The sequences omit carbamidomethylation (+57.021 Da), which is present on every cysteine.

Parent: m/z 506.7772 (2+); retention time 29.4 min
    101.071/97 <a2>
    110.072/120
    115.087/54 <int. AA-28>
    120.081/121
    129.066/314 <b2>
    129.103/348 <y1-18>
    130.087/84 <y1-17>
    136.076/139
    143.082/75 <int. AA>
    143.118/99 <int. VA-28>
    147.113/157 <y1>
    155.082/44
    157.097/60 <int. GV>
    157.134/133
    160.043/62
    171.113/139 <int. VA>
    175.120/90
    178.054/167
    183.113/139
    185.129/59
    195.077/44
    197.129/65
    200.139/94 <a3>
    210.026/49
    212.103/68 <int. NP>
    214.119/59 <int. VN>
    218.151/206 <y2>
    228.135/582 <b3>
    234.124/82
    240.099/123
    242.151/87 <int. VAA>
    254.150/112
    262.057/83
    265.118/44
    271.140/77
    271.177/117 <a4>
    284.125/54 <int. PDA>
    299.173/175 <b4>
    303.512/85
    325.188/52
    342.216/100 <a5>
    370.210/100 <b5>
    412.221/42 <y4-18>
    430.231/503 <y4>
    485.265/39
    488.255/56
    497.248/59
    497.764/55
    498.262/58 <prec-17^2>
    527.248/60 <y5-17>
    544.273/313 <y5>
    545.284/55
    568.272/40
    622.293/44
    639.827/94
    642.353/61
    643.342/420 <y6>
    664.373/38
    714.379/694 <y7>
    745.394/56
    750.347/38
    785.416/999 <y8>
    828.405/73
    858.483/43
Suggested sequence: AGVAAVNPDAK
Confidence: 0.99
PTMs: none
Molecular formula: C43H73N13O15
Precursor mass error: +4.9 ppm
Matched intensity: 70%
From protein: Nucleoside-binding protein (DFP98_102149, A0A3D9KMG2)
Position in protein: 207-217
Termini: one end was not made by the enzyme
Order taken from the database: A1-G2, P8-D9

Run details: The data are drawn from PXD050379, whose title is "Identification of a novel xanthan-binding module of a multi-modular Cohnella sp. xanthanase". Organism(s): Cohnella sp. The sample: strain: 56 VKM B-36720; genome: JAZDQE000000000; material: culture supernatant (secretome); extract: in-gel tryptic digest. The protease used was trypsin. MS instrument: Q Exactive HF | fragmentation: HCD.